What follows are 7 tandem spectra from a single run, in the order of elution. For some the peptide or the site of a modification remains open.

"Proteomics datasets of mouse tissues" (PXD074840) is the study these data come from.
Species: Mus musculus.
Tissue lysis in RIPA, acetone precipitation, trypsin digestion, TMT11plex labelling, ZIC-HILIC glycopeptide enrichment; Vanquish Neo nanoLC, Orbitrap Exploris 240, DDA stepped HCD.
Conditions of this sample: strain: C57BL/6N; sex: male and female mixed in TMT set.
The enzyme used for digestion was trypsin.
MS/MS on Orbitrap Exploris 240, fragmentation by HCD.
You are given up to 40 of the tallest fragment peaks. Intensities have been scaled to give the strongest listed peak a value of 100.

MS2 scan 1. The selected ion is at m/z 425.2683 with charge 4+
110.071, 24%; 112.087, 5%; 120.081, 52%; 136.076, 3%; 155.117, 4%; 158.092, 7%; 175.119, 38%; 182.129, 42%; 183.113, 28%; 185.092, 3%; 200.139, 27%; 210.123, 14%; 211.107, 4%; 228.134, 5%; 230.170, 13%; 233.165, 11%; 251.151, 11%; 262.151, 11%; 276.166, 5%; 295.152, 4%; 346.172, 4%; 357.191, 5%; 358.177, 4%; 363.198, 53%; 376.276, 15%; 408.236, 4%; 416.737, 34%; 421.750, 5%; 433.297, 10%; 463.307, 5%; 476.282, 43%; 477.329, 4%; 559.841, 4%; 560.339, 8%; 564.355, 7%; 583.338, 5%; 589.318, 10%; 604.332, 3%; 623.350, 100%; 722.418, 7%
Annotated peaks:
376.276 → y1 +K(+229.16)
583.338 → b3-17
110.071 → H immonium
230.170 → tag ion
Best match: (+229.16)-EIQEHVK(+229.16)K(+229.16), tentative, 60%
Precursor neutral mass: 1697.044 Da

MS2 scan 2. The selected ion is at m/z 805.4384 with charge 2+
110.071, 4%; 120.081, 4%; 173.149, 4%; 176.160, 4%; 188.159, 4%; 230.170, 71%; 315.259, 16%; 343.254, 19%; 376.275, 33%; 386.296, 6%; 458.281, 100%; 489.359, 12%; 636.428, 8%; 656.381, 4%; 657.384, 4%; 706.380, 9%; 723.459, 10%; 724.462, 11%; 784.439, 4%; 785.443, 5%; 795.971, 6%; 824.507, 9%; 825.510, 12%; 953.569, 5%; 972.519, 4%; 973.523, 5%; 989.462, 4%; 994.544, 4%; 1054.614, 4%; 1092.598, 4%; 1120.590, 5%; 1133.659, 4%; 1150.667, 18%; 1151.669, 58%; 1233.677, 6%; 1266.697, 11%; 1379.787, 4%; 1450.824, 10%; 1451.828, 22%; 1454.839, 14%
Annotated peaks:
376.275 → y1 +K(+229.16)
230.170 → tag ion
Best match: (+229.16)-DVDSLALC(+57.02)MK(+229.16), tentative, 60%
Precursor neutral mass: 1608.862 Da
Probable second peptide in the scan: (+229.16)-LDPTQTSFLK(+229.16) [z=2] - b2 458.281, y2 489.359, y3 636.428, b4 656.381, y4 723.459, b5 784.439, y5 824.507, b7 972.519, y8 1150.667

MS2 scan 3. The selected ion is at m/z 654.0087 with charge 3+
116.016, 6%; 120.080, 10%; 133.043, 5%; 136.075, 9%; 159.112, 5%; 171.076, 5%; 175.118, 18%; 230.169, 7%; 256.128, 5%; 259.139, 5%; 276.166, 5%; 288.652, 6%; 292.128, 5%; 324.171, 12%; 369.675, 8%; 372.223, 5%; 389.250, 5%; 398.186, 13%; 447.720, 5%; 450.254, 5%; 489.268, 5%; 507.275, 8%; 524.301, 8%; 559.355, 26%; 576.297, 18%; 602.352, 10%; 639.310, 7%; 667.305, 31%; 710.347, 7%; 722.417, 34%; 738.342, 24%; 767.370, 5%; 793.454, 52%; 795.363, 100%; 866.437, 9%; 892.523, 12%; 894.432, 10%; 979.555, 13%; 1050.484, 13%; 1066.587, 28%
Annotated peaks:
175.118 → y1 +R
276.166 → y2 +T
389.250 → y3 +L
559.355 → y5 +GL
722.417 → y6 +Y
793.454 → y7 +A
892.523 → y8 +V
979.555 → y9 +S
1066.587 → y10 +S
450.254 → b2 +(+229.16)-GY
507.275 → b3 +G
667.305 → b4 +C(+57.02)
738.342 → b5 +A
795.363 → b6 +G
894.432 → b7 +V
259.139 → y2-17
372.223 → y3-17
489.268 → b3-18
1050.484 → b9-18
639.310 → a4
710.347 → a5
767.370 → a6
866.437 → a7
292.128 → internal AYG
133.043 → C(cam) immonium
136.075 → Y immonium
230.169 → tag ion
Best match: (+229.16)-GYGC(+57.02)AGVSSVAYGLLTR, firm, 99%
Calculated mass: 1959.0087 Da; Bonds covered: 14 of 16; Precursor neutral mass: 1959.004 Da

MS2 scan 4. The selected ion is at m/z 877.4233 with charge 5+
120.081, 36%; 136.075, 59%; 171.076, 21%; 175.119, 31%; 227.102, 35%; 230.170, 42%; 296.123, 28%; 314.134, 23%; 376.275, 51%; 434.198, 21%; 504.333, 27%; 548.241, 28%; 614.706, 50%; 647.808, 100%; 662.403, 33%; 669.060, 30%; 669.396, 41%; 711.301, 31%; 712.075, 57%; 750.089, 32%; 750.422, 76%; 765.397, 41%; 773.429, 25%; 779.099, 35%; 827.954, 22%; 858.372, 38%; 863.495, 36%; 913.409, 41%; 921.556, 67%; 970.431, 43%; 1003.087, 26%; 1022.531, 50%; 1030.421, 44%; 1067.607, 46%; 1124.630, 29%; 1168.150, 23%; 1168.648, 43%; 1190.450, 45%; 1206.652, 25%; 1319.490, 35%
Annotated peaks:
175.119 → y1 +R
434.198 → y4 +SGD
548.241 → y5 +N
711.301 → y6 +Y
858.372 → y7 +F
1030.421 → y9 +GD
1190.450 → y10 +C(+57.02)
1319.490 → y11 +E
921.556 → b12^2
614.706 → b12^3
1003.087 → b13^2 +Y
669.060 → b13^3
1067.607 → b14^2 +E
712.075 → b14^3
1124.630 → b15^2 +N
750.089 → b15^3
1168.150 → b16^2 +S
779.099 → b16^3
227.102 → internal PE
296.123 → internal SPE-18
314.134 → internal SPE
120.081 → F immonium
136.075 → Y immonium
230.170 → tag ion
669.396 → b13^3 M+1
750.422 → b15^3 M+1
1168.648 → b16^2 M+1
Best match: (+229.16)-IK(+229.16)PTRPLGLFMEYENSPESTSEVEC(+57.02)GDFYNSGDR, good, 90%
Calculated mass: 4382.0877 Da; Bonds covered: 13 of 33; Precursor neutral mass: 4382.080 Da

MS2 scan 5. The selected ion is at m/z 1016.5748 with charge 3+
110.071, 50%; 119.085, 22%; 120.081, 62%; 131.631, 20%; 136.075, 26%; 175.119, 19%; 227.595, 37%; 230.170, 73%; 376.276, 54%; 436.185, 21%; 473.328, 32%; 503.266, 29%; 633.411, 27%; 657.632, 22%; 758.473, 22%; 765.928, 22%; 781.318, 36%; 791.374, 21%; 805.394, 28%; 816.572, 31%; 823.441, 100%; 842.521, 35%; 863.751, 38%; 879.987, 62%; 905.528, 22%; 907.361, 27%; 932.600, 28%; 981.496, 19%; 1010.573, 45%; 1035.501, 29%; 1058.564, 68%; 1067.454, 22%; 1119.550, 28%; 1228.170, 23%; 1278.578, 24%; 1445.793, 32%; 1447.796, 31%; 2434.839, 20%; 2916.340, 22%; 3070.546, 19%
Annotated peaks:
376.276 → y1 +K(+229.16)
633.411 → y4 +SAV
932.600 → y7 +VVT
503.266 → b3 +(+229.16)-GTD
765.928 → b11^2
823.441 → b12^2 +D
879.987 → b13^2 +I
1058.564 → b16^2 +LED
1010.573 → p-18^3
230.170 → tag ion
Best match: (+229.16)-GTDSGAQEVVK(+229.16)DILEDVVTSAVK(+229.16), good, 90%
Calculated mass: 3046.7006 Da; Bonds covered: 7 of 22; Precursor neutral mass: 3046.703 Da

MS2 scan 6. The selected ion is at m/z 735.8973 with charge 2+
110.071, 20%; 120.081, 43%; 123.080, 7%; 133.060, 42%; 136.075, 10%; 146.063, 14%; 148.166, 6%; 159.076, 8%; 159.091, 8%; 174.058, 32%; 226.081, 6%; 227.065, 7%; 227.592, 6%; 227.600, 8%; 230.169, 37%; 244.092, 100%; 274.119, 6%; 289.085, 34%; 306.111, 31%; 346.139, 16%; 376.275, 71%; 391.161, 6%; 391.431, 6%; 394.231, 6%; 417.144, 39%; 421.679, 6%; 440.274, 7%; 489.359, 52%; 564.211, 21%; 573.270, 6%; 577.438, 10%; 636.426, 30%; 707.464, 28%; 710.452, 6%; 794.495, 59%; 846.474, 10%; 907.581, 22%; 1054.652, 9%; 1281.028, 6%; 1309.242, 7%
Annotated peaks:
376.275 → y1 +K(+229.16)
489.359 → y2 +L
636.426 → y3 +F
707.464 → y4 +A
794.495 → y5 +S
907.581 → y6 +I
1054.652 → y7 +F
174.058 → b1 +(+42.01)-M
289.085 → b2 +D
417.144 → b3 +Q
564.211 → b4 +F
146.063 → a1
159.076 → internal SA
244.092 → internal DQ
391.161 → internal DQF
120.081 → F immonium
230.169 → tag ion
Best match: (+42.01)-MDQFISAFLK(+229.16), firm, 99%
Calculated mass: 1469.7791 Da; Bonds covered: 9 of 9; Precursor neutral mass: 1469.780 Da

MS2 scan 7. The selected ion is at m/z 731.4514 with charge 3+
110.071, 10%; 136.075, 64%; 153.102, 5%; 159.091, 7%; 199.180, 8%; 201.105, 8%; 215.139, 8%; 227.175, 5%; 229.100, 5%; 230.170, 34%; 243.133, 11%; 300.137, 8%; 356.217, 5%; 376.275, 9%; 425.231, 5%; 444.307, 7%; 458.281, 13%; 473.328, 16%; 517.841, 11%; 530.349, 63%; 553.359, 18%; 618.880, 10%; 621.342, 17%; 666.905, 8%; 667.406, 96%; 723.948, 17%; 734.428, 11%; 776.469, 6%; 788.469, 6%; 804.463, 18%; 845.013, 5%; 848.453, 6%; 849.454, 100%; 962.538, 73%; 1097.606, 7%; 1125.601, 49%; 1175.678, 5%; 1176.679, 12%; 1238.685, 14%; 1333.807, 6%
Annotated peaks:
376.275 → y1 +K(+229.16)
473.328 → y2 +P
110.071 → H immonium
159.091 → W immonium
230.170 → tag ion
Best match: (+229.16)-C(+57.02)ILVITWIQHLIPK(+229.16), tentative, 60%
Precursor neutral mass: 2191.332 Da
Probable second peptide in the scan: (+229.16)-LDYIDLYIIELPMAFK(+229.16)PGK(+229.16) [z=4] - b2 458.281, y3 530.349, b3 621.342, b4 734.428, b5 849.454, b6 962.538, b7 1125.601, b8 1238.685, y8 1333.807